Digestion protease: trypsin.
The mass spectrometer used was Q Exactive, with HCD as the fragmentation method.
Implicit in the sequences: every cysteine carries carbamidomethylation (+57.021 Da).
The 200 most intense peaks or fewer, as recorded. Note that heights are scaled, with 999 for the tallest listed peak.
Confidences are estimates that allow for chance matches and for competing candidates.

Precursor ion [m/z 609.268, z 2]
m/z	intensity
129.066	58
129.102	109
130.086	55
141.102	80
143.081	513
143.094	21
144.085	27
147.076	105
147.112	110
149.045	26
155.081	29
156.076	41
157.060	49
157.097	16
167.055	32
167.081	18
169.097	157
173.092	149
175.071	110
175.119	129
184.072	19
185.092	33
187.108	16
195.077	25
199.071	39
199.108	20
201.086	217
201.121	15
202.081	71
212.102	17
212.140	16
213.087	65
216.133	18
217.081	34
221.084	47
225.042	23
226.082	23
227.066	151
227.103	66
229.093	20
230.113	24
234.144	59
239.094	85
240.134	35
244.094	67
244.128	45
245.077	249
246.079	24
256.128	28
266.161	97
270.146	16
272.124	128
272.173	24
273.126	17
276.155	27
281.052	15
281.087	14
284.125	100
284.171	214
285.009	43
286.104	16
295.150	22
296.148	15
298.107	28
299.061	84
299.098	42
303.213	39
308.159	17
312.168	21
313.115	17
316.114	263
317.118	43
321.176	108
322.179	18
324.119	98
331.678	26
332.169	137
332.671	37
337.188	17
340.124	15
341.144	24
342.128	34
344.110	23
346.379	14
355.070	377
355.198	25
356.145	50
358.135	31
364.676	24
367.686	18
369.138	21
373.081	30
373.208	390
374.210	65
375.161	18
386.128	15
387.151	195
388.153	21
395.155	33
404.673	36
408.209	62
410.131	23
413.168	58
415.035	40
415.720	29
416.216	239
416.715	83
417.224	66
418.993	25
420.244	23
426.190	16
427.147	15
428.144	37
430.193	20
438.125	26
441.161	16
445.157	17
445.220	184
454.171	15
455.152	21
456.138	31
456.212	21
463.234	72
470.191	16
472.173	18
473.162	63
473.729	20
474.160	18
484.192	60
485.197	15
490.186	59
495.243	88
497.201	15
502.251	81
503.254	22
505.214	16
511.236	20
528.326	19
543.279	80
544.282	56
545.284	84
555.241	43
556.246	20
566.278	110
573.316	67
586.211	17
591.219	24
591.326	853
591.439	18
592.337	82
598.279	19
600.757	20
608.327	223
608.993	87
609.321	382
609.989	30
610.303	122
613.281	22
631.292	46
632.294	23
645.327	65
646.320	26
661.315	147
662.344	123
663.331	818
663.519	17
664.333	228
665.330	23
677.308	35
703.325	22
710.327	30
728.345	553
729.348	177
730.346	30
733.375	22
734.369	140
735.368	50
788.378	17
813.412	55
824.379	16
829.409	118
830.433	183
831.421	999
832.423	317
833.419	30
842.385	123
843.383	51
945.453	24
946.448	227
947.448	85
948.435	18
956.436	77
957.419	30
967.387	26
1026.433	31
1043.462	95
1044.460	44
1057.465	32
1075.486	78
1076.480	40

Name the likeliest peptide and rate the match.
SSSNNPEEPEK (confident)

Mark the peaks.
129.102: y1-18, 130.086: y1-17, 147.076: a2, 147.112: y1, 157.060: b2-18, 175.071: b2, 244.094: b3-18, 276.155: y2, 355.198: y3-18, 358.135: b4-18, 364.676: y6^2+, 373.208: y3, 374.210: y3 13C, 472.173: b5-18, 473.162: b5-17, 490.186: b5, 502.251: y4, 503.254: y4 13C, 600.757: parent-17^2+, 613.281: y5-18, 631.292: y5, 632.294: y5 13C, 728.345: y6, 729.348: y6 13C, 730.346: y6 13C2, 824.379: y7-18, 842.385: y7, 843.383: y7 13C, 956.436: y8, 1026.433: y9-17, 1043.462: y9, 1044.460: y9 13C
Probable co-eluting peptide: AAEDPAPASSSSK (2+), giving 143.081: b2, 234.144: y2, 272.124: b3, 321.176: y3, 387.151: b4, 408.209: y4, 495.243: y5, 555.241: b6, 566.278: y6, 663.331: y7, 734.369: y8, 831.421: y9, 946.448: y10, 1075.486: y11